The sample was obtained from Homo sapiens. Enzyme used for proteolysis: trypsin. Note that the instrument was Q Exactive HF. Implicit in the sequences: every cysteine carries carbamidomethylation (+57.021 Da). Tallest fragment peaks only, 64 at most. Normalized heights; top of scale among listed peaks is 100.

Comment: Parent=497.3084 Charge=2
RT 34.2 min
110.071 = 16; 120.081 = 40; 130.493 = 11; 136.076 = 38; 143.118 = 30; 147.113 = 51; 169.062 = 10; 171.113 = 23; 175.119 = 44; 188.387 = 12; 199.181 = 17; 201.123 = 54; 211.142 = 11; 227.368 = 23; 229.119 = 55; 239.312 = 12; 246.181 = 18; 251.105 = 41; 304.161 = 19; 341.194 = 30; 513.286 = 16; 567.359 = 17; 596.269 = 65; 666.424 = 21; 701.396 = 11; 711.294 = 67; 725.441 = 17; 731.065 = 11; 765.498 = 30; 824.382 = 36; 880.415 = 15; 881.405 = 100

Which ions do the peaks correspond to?
147.113 = y1 | 341.194 = y3 | 567.359 = y5 | 666.424 = y6 | 765.498 = y7 | 229.119 = b2 | 201.123 = a2 | 110.071 = Imm-H

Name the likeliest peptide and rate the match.
VEVVLLHGK
ID confidence: 99%
Likely interfering peptide: LGLDYEER (2+), giving 171.113 = b2 | 175.119 = y1 | 304.161 = y2 | 596.269 = y4 | 711.294 = y5 | 824.382 = y6 | 881.405 = y7